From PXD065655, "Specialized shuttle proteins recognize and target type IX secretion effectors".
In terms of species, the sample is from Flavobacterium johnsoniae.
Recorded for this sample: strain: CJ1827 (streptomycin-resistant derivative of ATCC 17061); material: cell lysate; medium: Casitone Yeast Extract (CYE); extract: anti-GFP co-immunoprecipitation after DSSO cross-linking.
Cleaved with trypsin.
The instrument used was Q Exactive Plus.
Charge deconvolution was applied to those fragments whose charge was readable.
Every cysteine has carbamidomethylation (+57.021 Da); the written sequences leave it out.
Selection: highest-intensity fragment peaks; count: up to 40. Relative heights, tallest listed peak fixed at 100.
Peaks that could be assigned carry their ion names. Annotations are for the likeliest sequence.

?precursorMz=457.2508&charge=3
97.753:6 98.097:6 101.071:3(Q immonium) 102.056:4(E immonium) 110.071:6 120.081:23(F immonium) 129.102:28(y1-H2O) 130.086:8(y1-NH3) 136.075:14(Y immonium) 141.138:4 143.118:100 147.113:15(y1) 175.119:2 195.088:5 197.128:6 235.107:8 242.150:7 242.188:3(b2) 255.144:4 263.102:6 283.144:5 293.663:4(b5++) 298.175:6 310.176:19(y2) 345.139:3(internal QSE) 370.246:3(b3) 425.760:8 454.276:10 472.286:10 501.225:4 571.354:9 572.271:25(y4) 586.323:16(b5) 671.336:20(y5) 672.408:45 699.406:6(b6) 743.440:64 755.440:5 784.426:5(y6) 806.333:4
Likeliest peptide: IKQSEIVDFYK
Estimated confidence: confident
Also possible: nothing close
Formula: C64H100N14O19 | Theoretical neutral mass: 1368.7289 Da | Backbone bonds with an ion: 7 of 10 | Observed mass: 1368.731 Da